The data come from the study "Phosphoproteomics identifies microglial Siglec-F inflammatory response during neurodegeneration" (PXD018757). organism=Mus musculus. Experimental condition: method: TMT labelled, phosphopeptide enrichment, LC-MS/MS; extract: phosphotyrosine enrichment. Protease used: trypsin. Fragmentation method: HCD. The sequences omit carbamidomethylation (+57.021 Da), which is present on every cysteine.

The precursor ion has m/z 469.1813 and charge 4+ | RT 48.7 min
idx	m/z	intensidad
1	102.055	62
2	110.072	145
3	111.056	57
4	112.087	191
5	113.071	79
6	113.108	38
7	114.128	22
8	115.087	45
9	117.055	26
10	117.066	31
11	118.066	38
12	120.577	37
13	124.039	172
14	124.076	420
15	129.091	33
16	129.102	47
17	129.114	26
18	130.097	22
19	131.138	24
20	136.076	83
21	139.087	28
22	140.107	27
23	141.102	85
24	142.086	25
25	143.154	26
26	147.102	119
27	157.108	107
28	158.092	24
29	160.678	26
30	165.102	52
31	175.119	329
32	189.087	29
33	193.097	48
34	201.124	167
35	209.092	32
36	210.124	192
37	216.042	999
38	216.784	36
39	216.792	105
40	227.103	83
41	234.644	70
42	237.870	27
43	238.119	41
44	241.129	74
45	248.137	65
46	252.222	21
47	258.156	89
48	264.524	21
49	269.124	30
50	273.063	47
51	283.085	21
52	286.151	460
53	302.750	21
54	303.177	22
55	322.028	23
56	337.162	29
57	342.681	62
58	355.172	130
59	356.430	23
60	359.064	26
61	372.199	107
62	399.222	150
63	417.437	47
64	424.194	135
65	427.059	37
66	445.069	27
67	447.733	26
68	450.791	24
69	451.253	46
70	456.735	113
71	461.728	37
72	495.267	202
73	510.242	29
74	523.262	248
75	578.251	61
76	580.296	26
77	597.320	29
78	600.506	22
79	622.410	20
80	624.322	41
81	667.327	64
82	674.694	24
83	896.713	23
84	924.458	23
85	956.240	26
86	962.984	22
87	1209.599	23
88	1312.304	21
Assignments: 102.055 E immonium, 110.072 H immonium, 112.087 R-NH3 immonium, 129.114 a1, 136.076 Y immonium, 157.108 y1-H2O, 158.092 y1-NH3, 175.119 y1, 216.042 Y(ph) immonium, 234.644 y3(2+), 258.156 a2, 269.124 b2-NH3, 286.151 b2, 342.681 y5(2+), 355.172 b3-H3PO4, 399.222 y6(2+), 447.733 y7-H2O(2+), 451.253 y3-NH3, 456.735 y7(2+), 510.242 internal SEHR, 578.251 y8(2+), 580.296 y4-NH3, 597.320 y4, 667.327 y5-NH3
Best match: RES[+79.9663]S[+79.9663]VY[+79.9663]DISEHRR
Chance of being right: 0.98
Mods: phosphorylation on S3, phosphorylation on S4 and phosphorylation on Y6
Elemental formula: C67H111N24O33P3
Precursor mass error: +0.1 ppm
Matched intensity: 47%
Protein's organism: Mus musculus
Measured neutral mass: 1872.696 Da